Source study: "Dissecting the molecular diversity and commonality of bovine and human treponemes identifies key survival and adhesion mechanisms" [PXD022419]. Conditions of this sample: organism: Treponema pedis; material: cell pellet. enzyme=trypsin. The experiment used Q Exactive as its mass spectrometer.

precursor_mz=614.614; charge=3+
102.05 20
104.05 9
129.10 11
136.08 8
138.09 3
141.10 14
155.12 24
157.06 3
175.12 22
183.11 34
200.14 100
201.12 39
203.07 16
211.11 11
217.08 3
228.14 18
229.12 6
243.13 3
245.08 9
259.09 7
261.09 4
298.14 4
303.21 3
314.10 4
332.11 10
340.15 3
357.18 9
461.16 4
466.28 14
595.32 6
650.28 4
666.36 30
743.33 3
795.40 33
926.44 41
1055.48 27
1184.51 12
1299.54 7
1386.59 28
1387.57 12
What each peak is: [(175.12, "y1+ +R"), (303.21, "y2+ +K"), (466.28, "y3+ +Y"), (595.32, "y4+ +E"), (666.36, "y5+ +A"), (795.40, "y6+ +E"), (926.44, "y7+ +M"), (1055.48, "y8+ +E"), (1184.51, "y9+ +E"), (1299.54, "y10+ +D"), (650.28, "y10++"), (1386.59, "y11+ +S"), (743.33, "y12++ +V"), (228.14, "b2+ +NI"), (357.18, "b3+ +E"), (211.11, "b2-NH3+"), (340.15, "b3-NH3+"), (200.14, "a2+"), (201.12, "int EV-CO"), (203.07, "int SD"), (217.08, "int DE-CO"), (229.12, "int EV"), (243.13, "int IE"), (245.08, "int DE"), (259.09, "int EE"), (261.09, "int EM"), (314.10, "int SDE-H2O"), (332.11, "int SDE"), (102.05, "imm. E"), (104.05, "imm. M"), (136.08, "imm. Y")]
Putative IDs:
* NIEVSDEEMEAEYKR - high
Molecular formula: C76H120N20O31S; Bond coverage: 13 of 14; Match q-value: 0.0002; Measured neutral mass: 1840.820 Da; Order taken from the database: N1-I2